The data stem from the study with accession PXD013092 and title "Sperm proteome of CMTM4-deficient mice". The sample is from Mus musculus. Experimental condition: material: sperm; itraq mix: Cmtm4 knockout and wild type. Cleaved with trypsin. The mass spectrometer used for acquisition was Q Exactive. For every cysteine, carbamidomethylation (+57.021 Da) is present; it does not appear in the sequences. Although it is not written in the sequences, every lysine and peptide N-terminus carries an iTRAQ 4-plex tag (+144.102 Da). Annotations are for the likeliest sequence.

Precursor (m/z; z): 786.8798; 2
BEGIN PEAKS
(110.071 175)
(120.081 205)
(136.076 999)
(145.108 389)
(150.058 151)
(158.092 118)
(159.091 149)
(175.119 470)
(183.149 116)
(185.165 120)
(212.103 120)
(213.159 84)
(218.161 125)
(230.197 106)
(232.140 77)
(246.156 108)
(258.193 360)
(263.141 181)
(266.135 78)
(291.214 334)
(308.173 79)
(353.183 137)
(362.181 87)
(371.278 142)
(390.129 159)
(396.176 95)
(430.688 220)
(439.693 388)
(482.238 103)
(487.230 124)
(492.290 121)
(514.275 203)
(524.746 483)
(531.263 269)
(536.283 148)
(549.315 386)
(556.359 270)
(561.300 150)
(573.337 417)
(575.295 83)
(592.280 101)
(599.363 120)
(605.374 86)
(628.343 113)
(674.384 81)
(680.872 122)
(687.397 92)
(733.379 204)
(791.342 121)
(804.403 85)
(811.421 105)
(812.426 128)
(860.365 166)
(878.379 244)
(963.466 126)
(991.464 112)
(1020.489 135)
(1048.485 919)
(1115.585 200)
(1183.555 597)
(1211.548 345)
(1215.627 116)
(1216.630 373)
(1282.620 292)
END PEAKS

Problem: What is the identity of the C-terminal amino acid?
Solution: Methionine (M)

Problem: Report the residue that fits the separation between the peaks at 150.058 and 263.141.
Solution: A gap of 113.083 fits leucine or isoleucine (L/I), residue mass 113.084.

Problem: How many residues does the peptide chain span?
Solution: 12 residues.

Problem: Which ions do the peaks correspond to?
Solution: 136.076 (imm. Y), 1048.485 (b_8), 1183.555 (a_9), 524.746 (b_8^2+), 145.108 (cleaved tag), 439.693 (b_6^2+), 1211.548 (b_9), 531.263 (b_3), 878.379 (b_6), 430.688 (b_6-H2O^2+), 263.141 (y_2), 860.365 (b_6-H2O), 150.058 (y_1), 1020.489 (a_8), 963.466 (a_7), 487.230 (b_7-H2O^2+), 791.342 (b_5), 991.464 (b_7)

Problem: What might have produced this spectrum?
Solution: RDDMESLGYVLM, 0.99

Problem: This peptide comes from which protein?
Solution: Casein kinase I isoform alpha (Csnk1a1, Q8BK63), residues 201 to 212.

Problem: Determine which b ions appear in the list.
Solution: b3, b5, b6, b7, b8 and b9.

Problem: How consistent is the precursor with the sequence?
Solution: The calculated value is m/z 786.8796, and the resulting error is +0.3 ppm.

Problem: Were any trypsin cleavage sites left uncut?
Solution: The missed-cleavage count is 1, with no cut after R1.